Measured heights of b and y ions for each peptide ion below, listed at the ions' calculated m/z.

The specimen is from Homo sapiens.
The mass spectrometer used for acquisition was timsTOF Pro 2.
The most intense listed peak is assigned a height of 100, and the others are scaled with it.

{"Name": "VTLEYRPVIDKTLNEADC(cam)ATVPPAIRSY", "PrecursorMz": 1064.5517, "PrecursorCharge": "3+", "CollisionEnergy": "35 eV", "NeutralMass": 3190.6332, "productMz": [762.414, 803.441, 859.467, 902.509, 922.002, 1003.557, 1061.018, 1071.620, 1117.560, 1195.107], "h": [18.8, 44.1, 34.5, 20.5, 33.6, 28.4, 52.8, 100.0, 55.0, 31.4], "annotation": ["b6", "y7", "b7", "y8", "b16++", "y9", "y19++", "b9", "y20++", "b21++"]}

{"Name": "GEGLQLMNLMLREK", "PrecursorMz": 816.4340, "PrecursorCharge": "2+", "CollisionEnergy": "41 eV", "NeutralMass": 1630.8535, "productMz": [244.093, 276.155, 357.177, 432.257, 485.235, 545.341, 598.320, 676.381, 729.360, 789.465, 843.403, 903.508, 956.487, 1034.549, 1147.633, 1200.612, 1275.691, 1356.713, 1485.755], "h": [30.9, 27.8, 20.3, 27.5, 23.7, 38.1, 20.3, 38.1, 27.5, 39.2, 38.1, 40.9, 8.9, 100.0, 26.5, 13.4, 25.8, 14.1, 44.0], "annotation": ["b3", "y2", "b4", "y3", "b5", "y4", "b6", "y5", "b7", "y6", "b8", "y7", "b9", "y8", "y9", "b11", "y10", "b12", "b13"]}

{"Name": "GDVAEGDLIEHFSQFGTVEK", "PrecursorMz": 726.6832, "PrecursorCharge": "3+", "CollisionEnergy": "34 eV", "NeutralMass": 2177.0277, "productMz": [272.124, 276.155, 343.161, 375.224, 472.204, 476.271, 521.764, 533.293, 644.252, 654.815, 680.361, 711.357, 757.336, 767.899, 808.420, 823.378, 853.923, 895.452, 918.444, 953.963, 999.463, 1003.497, 1042.520, 1179.579, 1308.622], "h": [30.0, 23.0, 38.6, 27.1, 39.0, 29.1, 26.2, 63.6, 17.6, 34.8, 19.2, 32.6, 25.2, 23.3, 48.6, 22.0, 79.9, 16.6, 47.3, 100.0, 16.6, 38.3, 18.2, 24.6, 28.4], "annotation": ["b3", "y2", "b4", "y3", "b5", "y4", "y9++", "y5", "b7", "y11++", "y6", "y12++", "b8", "y13++", "y7", "b15++", "y15++", "y8", "y16++", "y17++", "b10", "y18++", "y9", "y10", "y11"]}

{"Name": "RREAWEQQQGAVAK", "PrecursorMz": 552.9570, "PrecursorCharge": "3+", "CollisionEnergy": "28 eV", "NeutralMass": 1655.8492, "productMz": [414.709, 442.252, 478.738, 542.768, 670.826, 720.361, 755.879, 829.453], "h": [100.0, 56.7, 86.6, 97.0, 100.0, 56.7, 86.6, 40.3], "annotation": ["b6++", "b3", "b7++", "b8++", "b11++", "b12++", "b13++", "y8"]}

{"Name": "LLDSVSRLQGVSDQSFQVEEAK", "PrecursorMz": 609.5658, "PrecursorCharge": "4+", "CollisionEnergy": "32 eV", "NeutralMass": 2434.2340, "productMz": [832.910, 930.976, 937.463, 1004.011, 1105.040], "h": [66.7, 79.5, 59.7, 43.8, 100.0], "annotation": ["y15++", "b17++", "y8", "y18++", "y20++"]}

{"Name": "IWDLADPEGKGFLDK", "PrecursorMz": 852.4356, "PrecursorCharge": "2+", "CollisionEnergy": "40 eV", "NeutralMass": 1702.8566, "productMz": [415.198, 522.292, 528.282, 579.314, 599.319, 714.346, 764.430, 811.398, 893.473, 940.441, 990.525, 997.463, 1105.552, 1125.557, 1176.589, 1182.579, 1289.674, 1404.701], "h": [71.8, 47.2, 36.6, 67.6, 85.9, 70.4, 83.8, 33.1, 84.5, 97.9, 14.8, 26.8, 100.0, 38.7, 55.6, 30.3, 59.1, 78.9], "annotation": ["b3", "y4", "b4", "y5", "b5", "b6", "y7", "b7", "y8", "b8", "y9", "b9", "y10", "b10", "y11", "b11", "y12", "y13"]}

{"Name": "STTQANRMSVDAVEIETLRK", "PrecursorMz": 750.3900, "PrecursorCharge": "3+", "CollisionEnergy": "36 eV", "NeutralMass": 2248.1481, "productMz": [380.240, 416.298, 418.193, 444.761, 445.711, 489.227, 489.230, 494.295, 517.346, 529.814, 587.327, 596.275, 631.793, 636.862, 646.388, 681.328, 745.849, 759.374, 759.472, 823.948, 880.970, 888.515, 890.415, 916.488, 977.447, 980.518, 987.583, 1031.042, 1058.620, 1076.515, 1173.647, 1191.542, 1262.579, 1490.690], "h": [86.1, 60.3, 42.8, 88.6, 39.8, 54.2, 34.9, 67.5, 85.5, 85.0, 63.9, 69.3, 85.0, 77.1, 61.4, 63.9, 46.4, 38.0, 44.6, 65.0, 65.7, 100.0, 45.2, 51.8, 62.6, 72.9, 53.6, 31.9, 21.7, 34.3, 62.6, 36.7, 27.1, 20.5], "annotation": ["y6++", "y3", "b4", "y7++", "b8++", "b9++", "b5", "y8++", "y4", "y9++", "y10++", "b11++", "b12++", "y11++", "y5", "b13++", "b14++", "b7", "y6", "y14++", "y15++", "y7", "b8", "y16++", "b9", "y17++", "y8", "y18++", "y9", "b10", "y10", "b11", "b12", "b14"]}

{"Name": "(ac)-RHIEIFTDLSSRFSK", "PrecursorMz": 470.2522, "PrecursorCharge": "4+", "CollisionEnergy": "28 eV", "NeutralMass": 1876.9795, "productMz": [412.735, 470.248, 470.256, 520.772, 537.314, 594.306, 624.346, 650.848, 711.378, 715.370, 824.462, 840.441, 866.444, 939.489, 939.505, 1040.537, 1187.605], "h": [75.8, 100.0, 61.3, 23.1, 58.1, 50.5, 37.6, 39.3, 55.9, 66.7, 32.3, 51.6, 45.7, 29.6, 40.9, 46.2, 30.6], "annotation": ["y7++", "y8++", "b7++", "y9++", "y4", "y10++", "y5", "y11++", "y6", "y12++", "y7", "y14++", "b14++", "y8", "b7", "y9", "y10"]}

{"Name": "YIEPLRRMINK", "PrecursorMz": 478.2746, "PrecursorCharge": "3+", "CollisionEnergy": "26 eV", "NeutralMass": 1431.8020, "productMz": [277.155, 514.313, 578.835, 635.377, 643.856], "h": [30.8, 42.1, 65.8, 100.0, 40.8], "annotation": ["b2", "y8++", "y9++", "y10++", "b10++"]}

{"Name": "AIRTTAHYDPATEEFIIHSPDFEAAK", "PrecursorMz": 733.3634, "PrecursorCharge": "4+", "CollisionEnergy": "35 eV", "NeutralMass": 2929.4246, "productMz": [376.214, 457.746, 501.238, 515.259, 557.780, 563.786, 614.362, 751.421, 777.378, 778.871, 852.405, 864.410, 867.423, 908.947, 951.468, 1001.469, 1008.981, 1029.511, 1090.513, 1114.553, 1126.564], "h": [89.0, 50.3, 83.4, 65.6, 83.4, 85.9, 50.3, 42.9, 57.7, 59.5, 71.1, 52.1, 59.5, 70.6, 57.7, 66.3, 82.8, 14.1, 65.6, 39.3, 100.0], "annotation": ["b7++", "b8++", "y9++", "b9++", "y10++", "b10++", "b6", "b7", "y7", "b14++", "b15++", "y8", "y15++", "b16++", "y17++", "y9", "y18++", "b9", "y19++", "y10", "b10"]}

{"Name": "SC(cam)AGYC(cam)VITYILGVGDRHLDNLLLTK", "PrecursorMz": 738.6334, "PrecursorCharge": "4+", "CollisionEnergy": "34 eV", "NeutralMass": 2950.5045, "productMz": [248.070, 361.245, 376.129, 539.192, 611.867, 697.891, 699.223, 701.456, 747.425, 775.936, 798.291, 816.483, 832.478, 889.020, 911.375, 929.567, 970.552, 1012.423, 1021.076, 1077.618, 1127.152, 1175.486, 1207.167, 1222.727, 1288.570], "h": [87.7, 46.0, 38.0, 30.5, 52.9, 52.9, 35.3, 12.8, 53.5, 100.0, 65.2, 34.8, 50.8, 61.0, 74.3, 27.3, 90.9, 35.3, 73.2, 94.1, 57.2, 46.0, 34.8, 19.3, 38.0], "annotation": ["b2", "y3", "b4", "b5", "y10++", "y12++", "b6", "y6", "y13++", "y14++", "b7", "y7", "y15++", "y16++", "b8", "y8", "y17++", "b9", "y18++", "y19++", "y20++", "b10", "y21++", "y10", "b11"]}

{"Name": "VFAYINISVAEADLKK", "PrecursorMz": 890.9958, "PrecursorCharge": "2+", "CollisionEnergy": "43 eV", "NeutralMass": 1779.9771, "productMz": [247.144, 318.181, 481.245, 503.319, 574.356, 594.329, 703.398, 708.372, 774.436, 821.456, 873.504, 908.488, 960.536, 1073.620, 1078.593, 1187.663, 1300.747, 1463.810, 1506.784, 1534.848], "h": [25.5, 100.0, 53.9, 40.4, 29.4, 22.0, 33.3, 27.7, 29.1, 33.7, 30.5, 27.3, 30.9, 26.2, 25.2, 10.3, 3.9, 3.5, 13.5, 30.9], "annotation": ["b2", "b3", "b4", "y4", "y5", "b5", "y6", "b6", "y7", "b7", "y8", "b8", "y9", "y10", "b10", "y11", "y12", "y13", "b14", "y14"]}